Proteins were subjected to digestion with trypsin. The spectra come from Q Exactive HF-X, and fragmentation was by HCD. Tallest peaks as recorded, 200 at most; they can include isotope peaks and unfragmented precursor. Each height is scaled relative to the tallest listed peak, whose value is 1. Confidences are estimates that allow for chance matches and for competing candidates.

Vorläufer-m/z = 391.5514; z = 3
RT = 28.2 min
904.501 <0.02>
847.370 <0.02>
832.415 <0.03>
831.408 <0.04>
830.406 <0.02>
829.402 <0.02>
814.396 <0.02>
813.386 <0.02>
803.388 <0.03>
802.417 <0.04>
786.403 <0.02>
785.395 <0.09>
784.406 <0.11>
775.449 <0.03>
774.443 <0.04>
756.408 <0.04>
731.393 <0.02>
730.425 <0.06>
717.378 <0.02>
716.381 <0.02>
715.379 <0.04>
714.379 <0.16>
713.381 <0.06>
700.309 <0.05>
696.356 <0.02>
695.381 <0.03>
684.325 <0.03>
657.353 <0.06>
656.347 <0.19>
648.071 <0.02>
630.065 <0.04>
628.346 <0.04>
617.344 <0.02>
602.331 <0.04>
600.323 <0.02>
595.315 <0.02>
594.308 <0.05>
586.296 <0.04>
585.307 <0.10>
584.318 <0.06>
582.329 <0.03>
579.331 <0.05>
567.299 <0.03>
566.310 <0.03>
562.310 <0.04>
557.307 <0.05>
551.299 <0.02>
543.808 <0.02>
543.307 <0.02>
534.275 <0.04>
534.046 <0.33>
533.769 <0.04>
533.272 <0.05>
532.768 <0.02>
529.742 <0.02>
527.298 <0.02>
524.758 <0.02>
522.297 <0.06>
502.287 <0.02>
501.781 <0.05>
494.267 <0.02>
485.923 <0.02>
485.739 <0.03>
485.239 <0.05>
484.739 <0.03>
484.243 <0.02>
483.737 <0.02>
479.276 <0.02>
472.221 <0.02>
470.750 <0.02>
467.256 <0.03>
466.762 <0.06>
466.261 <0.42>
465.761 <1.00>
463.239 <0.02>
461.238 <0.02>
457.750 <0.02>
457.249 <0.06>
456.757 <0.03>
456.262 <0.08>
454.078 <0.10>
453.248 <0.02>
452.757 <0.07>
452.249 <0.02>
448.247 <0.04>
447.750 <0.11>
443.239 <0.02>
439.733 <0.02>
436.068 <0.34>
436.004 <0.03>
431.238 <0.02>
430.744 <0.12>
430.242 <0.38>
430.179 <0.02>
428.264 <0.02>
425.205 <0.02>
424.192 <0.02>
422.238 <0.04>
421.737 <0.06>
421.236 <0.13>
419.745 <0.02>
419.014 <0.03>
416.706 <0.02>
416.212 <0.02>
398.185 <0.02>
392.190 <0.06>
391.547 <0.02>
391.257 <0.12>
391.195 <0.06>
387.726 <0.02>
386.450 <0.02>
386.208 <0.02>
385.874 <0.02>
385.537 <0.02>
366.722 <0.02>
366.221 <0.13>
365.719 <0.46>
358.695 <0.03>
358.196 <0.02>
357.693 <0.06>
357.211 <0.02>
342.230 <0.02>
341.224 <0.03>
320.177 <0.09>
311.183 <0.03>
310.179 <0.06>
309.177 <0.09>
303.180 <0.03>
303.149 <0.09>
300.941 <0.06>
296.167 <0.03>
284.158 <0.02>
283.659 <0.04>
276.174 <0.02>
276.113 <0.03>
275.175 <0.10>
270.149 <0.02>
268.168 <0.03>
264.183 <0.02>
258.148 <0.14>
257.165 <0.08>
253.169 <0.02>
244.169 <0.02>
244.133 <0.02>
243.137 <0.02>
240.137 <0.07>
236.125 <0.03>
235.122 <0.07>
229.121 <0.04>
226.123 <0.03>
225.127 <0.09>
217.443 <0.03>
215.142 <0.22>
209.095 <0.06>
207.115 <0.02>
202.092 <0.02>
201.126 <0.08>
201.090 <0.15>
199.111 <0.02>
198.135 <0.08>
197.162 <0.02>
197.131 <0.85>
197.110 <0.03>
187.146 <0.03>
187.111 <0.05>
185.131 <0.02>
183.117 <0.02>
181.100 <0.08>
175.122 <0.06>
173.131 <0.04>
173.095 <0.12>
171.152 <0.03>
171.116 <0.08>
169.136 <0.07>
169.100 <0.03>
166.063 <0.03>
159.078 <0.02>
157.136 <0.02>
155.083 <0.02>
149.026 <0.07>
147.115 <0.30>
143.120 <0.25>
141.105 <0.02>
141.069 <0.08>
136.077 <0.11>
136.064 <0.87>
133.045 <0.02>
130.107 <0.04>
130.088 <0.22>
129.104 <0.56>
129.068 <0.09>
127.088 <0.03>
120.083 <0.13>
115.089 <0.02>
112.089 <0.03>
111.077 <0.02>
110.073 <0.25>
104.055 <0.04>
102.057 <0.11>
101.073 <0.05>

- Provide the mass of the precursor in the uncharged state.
  1171.632 Da, where the mass equals 3 times (m/z − 1.00728).

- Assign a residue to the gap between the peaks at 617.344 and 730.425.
  The observed gap, 113.081, agrees with the residue mass of leucine or isoleucine (L/I), 113.084.

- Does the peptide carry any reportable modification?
  None to report.

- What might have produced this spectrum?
  ELAEIRGEQK 99%

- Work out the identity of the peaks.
  101.073 (Imm-Q) | 102.057 (a1) | 112.089 (Imm-R-NH3) | 129.104 (y1-H2O) | 130.088 (y1-NH3) | 130.107 (y1-H2O isotope) | 147.115 (y1) | 215.142 (a2) | 225.127 (b2-H2O) | 243.137 (b2) | 257.165 (y2-H2O) | 258.148 (y2-NH3) | 275.175 (y2) | 296.167 (b3-H2O) | 309.177 (y5++) | 365.719 (y6++) | 366.221 (y6++ isotope) | 366.722 (y6++ 2nd isotope) | 386.208 (y3-H2O) | 421.236 (y7-H2O++) | 421.737 (y7-H2O++ isotope) | 422.238 (y7-H2O++ 2nd isotope) | 425.205 (b4-H2O) | 430.242 (y7++) | 430.744 (y7++ isotope) | 456.262 (int(EIRG)) | 456.757 (y8-H2O++) | 457.249 (y8-NH3++) | 457.750 (y8-NH3++ isotope) | 461.238 (y4) | 465.761 (y8++) | 466.261 (y8++ isotope) | 466.762 (y8++ 2nd isotope) | 600.323 (y5-NH3) | 617.344 (y5) | 695.381 (b6-NH3) | 730.425 (y6)